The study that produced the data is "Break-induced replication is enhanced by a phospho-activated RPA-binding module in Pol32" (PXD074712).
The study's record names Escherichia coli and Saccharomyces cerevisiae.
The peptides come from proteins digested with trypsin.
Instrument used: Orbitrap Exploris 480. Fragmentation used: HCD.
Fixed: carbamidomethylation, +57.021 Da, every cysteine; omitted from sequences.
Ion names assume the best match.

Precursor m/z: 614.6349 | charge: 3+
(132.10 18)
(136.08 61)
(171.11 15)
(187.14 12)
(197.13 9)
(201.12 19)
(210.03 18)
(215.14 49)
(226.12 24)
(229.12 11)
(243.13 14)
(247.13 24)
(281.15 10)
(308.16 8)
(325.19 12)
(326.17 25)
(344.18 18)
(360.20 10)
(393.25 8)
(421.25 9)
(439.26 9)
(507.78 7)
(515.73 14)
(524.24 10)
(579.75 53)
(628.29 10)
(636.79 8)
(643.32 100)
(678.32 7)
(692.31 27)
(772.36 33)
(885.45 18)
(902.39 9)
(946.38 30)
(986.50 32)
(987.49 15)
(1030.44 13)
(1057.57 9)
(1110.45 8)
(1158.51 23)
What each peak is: [(132.10, "y1"), (247.13, "y2"), (902.39, "b9"), (1030.44, "b10"), (515.73, "b10^2"), (1158.51, "b11"), (579.75, "b11^2"), (628.29, "b12^2"), (692.31, "b13^2"), (229.12, "y2-H2O"), (325.19, "int(PQV)")]
Top candidate: AGNEHNHAAQQPQVLDI
Probability correct: 90%
Mods: none | Molecular formula: C77H120N26O27 | Monoisotopic mass: 1840.8816 Da | Precursor error: +0.7 ppm | Bond coverage: 7 of 16 | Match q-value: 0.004 | Protein match: Large ribosomal subunit protein uL13 (rplM, P0AA12) | Protein positions: 126-142 | Taxon: Escherichia coli | Observed mass: 1840.883 Da | Order not fixed by the main ion series: A1-A9, V14-L15